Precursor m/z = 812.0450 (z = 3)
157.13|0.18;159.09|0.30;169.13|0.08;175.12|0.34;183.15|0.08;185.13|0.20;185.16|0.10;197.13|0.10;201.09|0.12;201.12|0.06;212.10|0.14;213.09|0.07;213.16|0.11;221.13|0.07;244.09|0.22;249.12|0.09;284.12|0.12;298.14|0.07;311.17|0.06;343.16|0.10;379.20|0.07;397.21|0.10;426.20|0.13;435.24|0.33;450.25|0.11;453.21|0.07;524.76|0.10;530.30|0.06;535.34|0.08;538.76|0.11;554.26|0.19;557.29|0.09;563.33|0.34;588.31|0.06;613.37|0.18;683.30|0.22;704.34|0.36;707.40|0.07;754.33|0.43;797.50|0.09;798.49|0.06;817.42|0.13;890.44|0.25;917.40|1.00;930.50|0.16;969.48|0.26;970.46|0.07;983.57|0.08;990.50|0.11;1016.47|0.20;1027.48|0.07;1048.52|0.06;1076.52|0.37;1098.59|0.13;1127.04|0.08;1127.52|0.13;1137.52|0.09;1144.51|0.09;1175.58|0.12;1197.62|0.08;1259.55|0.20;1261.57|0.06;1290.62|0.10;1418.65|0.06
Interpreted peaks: 157.13 is a2, 159.09 is imm. W, 175.12 is y1, 185.13 is b2, 201.09 is internal-AE, 213.09 is internal-PD, 244.09 is internal-DQ, 343.16 is internal-VDQ, 379.20 is b8-H2O++, 450.25 is b5, 453.21 is y3, 535.34 is a6, 538.76 is b10++, 554.26 is y4, 563.33 is b6, 683.30 is y5, 754.33 is y6, 890.44 is b9, 917.40 is y7, 1016.47 is y8, 1048.52 is a10, 1076.52 is b10, 1144.51 is y9, 1175.58 is b11, 1259.55 is y10, 1290.62 is b12, 1418.65 is b13
Assignment: ALGAHLPDDWVDQVYAETYDR
Conf.: high, 99%
Other possibilities: n/a
Mods: none
Molecular formula: C109H156N28O36
Calculated monoisotopic mass: 2433.1237 Da
Matched intensity: 57%
Bond coverage: 14 of 20
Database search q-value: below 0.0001
Source protein: HAD-superfamily hydrolase, subfamily IA, variant 1 (SPO3762, Q5LM01)
Order taken from the database: A1-L2, G3-H5, P7-D9, Y19-D20

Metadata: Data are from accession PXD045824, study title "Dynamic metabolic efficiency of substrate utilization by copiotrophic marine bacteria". The study covers Alteromonas macleodii and Ruegeria pomeroyi DSS-3. Two copiotrophic marine bacteria, Ruegeria pomeroyi DSS-3 and Alteromonas macleodii MIT1002, were grown in batch culture on glucose, acetate, or both at equal carbon equivalents. Growth, uptake, respiration and gene and protein expression were followed through the growth cycle to understand determinants of bacterial growth and carbon use efficiency. Proteomes of biological triplicates were measured by label-free LC-MS/MS. Protein cleavage by trypsin. The instrument used was Orbitrap Fusion.